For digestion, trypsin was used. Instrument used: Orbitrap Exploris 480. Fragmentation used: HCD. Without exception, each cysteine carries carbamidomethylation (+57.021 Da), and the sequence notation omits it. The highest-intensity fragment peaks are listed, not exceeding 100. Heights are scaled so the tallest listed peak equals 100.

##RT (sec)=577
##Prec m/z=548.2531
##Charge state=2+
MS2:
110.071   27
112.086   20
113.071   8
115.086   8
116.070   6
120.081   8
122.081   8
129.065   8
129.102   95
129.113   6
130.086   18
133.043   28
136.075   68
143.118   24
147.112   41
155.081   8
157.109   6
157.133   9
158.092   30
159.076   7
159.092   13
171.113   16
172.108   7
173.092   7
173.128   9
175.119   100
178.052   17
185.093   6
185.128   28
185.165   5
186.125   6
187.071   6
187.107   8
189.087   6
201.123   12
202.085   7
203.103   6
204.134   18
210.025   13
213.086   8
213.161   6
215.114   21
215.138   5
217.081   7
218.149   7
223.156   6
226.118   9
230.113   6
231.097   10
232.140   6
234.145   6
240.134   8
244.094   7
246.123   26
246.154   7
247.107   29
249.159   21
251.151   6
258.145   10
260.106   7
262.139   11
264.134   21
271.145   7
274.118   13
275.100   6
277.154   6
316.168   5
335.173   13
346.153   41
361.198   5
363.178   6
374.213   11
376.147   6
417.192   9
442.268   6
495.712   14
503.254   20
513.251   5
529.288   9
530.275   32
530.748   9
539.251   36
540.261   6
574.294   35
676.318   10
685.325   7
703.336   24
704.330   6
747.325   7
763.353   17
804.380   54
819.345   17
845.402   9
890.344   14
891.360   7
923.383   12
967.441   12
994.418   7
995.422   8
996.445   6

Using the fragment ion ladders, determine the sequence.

The precursor is at m/z 548.2531, its charge is 2+, and its neutral mass is 1094.492 Da.

y series from the C-terminal end, starting value H2O + H+ (19.018):
y1 175.119: +156.101 = R
y2 246.154: +71.035 = A
y3 374.213: +128.059 = Q
y4 503.254: +129.041 = E
y5 574.294: +71.040 = A
y6 703.336: +129.042 = E
y7 804.380: +101.044 = T
y8 967.441: +163.061 = Y
From the last y ion to the intact peptide (MH+): 128.06 = Q

Matched peptide: QYTEAEQAR. Calculated mass: 1094.499 Da.

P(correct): 0.90
Fragment assignments: y(1) 175.119; imm(Y) 136.075; y(7) 804.380; p-H2O²⁺ 539.251; y(5) 574.294; y(1)-NH3 158.092; y(6) 703.336; a(2) 264.134; imm(R-NH3) 112.086; y(4) 503.254; b(2)-H2O 274.118; y(8) 967.441; y(3) 374.213; y(6)-H2O 685.325; y(2) 246.154; y(1)-H2O 157.109; b(3)-NH3 376.147; imm(R) 129.113; b(2)-NH3 275.100